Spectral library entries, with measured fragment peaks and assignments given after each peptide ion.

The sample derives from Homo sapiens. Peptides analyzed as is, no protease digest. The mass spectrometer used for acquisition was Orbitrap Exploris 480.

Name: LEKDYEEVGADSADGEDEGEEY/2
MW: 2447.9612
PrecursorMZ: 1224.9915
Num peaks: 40
129.1025 18
138.0552 17
143.0705 27
182.0815 14 y1
187.0713 14 int AD
203.0915 14
204.0871 36
293.1139 45 y2-H2O
311.1241 18 y2
316.1147 21 int EGE
366.1400 15
431.1410 12 int GEDE
486.2572 14 b4
560.1833 13
649.3214 17 b5
665.2769 12
741.2570 14 y6
764.3495 25
778.3636 35 b6
907.4064 41 b7
927.3236 15 y8
988.4777 11
1006.4770 100 b8
1042.3491 14 y9
1063.4952 16 b9
1069.9430 16
1133.3901 12
1134.5033 38
1134.9598 19
1200.4188 14 y11
1215.9926 14 precursor-H2O++
1216.4904 27 precursor-H2O++ 13C
1249.5586 28 b11
1262.4297 14
1315.4563 11 y12
1336.5936 11 b12
1407.6373 17 b13
1443.5099 43 y14
1522.6580 19 b14
1542.5759 11 y15
Estimated probability: 99%